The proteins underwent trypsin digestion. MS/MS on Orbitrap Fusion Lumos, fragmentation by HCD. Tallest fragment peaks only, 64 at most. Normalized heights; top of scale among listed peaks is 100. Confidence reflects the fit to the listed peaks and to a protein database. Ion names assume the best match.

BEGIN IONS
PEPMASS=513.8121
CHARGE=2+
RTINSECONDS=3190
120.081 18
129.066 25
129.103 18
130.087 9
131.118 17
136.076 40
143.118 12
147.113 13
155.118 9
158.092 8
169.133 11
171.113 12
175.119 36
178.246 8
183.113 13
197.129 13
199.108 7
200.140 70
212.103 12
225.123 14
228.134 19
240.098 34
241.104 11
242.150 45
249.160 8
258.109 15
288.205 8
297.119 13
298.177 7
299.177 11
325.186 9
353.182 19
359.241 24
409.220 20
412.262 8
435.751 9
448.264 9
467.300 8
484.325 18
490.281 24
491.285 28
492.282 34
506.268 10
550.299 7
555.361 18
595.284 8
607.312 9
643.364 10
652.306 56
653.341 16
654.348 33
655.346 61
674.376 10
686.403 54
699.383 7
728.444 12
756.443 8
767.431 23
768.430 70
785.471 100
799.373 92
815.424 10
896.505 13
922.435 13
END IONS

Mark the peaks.
- y1+ +R, 175.119
- y4+ +PIV, 484.325
- y5+ +A, 555.361
- y6+ +M, 686.403
- y7+ +V, 785.471
- b2+ +LQ, 242.150
- y1-NH3+, 158.092
- y4-NH3+, 467.300
- y8-NH3+, 896.505
- b2-NH3+, 225.123

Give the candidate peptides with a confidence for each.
{"LQVMAPIVR": "very strong"}
Probable co-eluting peptide: NLFGADAYR, 2+, precursor 513.75. Ions: b2+ 228.134, y3+ 409.220, y5+ 595.284, y6+ 652.306, y7+ 799.373